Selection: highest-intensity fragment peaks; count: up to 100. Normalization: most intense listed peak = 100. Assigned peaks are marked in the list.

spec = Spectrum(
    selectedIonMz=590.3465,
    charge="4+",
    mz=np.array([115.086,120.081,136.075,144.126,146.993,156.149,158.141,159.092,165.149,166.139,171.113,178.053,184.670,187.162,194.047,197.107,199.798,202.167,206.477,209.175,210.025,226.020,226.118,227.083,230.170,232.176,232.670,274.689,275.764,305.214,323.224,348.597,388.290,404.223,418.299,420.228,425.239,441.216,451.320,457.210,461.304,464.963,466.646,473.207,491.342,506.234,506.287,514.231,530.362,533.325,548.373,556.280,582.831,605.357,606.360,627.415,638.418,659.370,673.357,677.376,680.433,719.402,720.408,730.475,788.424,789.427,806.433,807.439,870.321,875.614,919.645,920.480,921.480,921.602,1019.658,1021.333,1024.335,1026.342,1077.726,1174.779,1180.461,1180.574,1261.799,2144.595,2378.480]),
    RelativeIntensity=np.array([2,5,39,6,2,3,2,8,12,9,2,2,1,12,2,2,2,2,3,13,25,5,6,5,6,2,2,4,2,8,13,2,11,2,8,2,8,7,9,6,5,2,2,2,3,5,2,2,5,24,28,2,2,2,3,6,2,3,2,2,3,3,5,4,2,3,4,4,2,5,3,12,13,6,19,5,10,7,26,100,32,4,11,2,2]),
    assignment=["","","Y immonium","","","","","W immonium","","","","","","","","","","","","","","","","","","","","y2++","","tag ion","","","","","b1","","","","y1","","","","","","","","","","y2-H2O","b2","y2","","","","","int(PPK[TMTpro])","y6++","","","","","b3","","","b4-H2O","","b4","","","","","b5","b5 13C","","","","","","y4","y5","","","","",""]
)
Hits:
* [TMTpro]-IDWSNYTPPK[TMTpro]PK[TMTpro]	99%
Molecular formula: C92[13C]21H175N19[15N]6O28
Calculated mass: 2357.3565 Da
Matched intensity: 46%
Cleavages seen: 10 of 11
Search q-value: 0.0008
Observed mass: 2357.357 Da
Order taken from the database: P9-K10

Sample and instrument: Peptides were generated by digestion with trypsin. The experiment used Orbitrap Exploris 480 as its mass spectrometer. Where isotope peaks gave a fragment's charge, it was converted to its singly charged m/z.